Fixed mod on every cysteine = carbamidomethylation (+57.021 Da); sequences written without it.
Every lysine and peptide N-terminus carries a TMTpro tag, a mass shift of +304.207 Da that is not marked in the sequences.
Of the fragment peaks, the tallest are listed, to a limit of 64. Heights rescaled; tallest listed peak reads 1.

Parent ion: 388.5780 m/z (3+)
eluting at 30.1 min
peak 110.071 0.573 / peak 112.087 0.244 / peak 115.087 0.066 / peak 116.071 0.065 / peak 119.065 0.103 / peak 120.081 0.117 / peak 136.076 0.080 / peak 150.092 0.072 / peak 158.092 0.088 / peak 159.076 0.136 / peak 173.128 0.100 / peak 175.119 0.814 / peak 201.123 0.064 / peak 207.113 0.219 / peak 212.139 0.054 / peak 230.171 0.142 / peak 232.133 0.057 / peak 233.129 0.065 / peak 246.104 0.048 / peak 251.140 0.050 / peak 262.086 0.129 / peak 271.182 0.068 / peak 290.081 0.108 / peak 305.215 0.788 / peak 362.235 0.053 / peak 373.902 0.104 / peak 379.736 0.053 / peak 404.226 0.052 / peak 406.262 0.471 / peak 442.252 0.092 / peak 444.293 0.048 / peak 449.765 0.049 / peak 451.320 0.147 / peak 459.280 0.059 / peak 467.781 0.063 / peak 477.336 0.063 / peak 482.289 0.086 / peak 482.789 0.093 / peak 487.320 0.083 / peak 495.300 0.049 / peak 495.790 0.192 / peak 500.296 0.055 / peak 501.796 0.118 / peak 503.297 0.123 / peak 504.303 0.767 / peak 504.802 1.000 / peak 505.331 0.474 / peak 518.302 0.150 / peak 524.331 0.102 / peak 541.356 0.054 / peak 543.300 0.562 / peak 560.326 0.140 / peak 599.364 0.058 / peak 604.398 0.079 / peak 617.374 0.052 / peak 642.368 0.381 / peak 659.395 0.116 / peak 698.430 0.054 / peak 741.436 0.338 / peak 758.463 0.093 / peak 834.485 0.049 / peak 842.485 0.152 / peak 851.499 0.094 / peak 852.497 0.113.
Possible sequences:
1) TVVTQRR (99%)
Molecular formula: C43[13C]7H91N15[15N]2O14; Monoisotopic mass: 1162.7107 Da; Matched intensity: 44%; Backbone bonds with an ion: 5 of 6; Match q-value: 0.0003; Residues whose order the peaks leave open: Q5-R6
Marked peaks: Imm-R-NH3 = 112.087, y1-NH3 = 158.092, y1 = 175.119, intact tag = 305.215, y6++ = 379.736, b1 = 406.262, y3-NH3 = 442.252, y3 = 459.280, a2 = 477.336, b2-H2O = 487.320, b2 = 505.331, y4-NH3 = 543.300, y4 = 560.326, b3 = 604.398, y5-NH3 = 642.368, y5 = 659.395, y6-NH3 = 741.436, y6 = 758.463

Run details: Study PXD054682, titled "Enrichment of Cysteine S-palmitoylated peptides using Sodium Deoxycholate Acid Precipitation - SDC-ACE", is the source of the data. The study covers Acyrthosiphon pisum and Mus musculus. Sample details: material: tissue membrane protein fraction (pooled TMT mix of six tissues); tmt channels: kidney, heart, brain, liver, brown adipose tissue, white adipose tissue (2 replicates each), tissue mixture; extract: SDC-ACE enriched de-palmitoylated peptides; method: TMTpro labelling, high pH RP fractionation, Orbitrap Exploris 480, HCD; fraction: high pH fraction 05. Enzymatic digestion was performed using trypsin. The fragmentation method was HCD.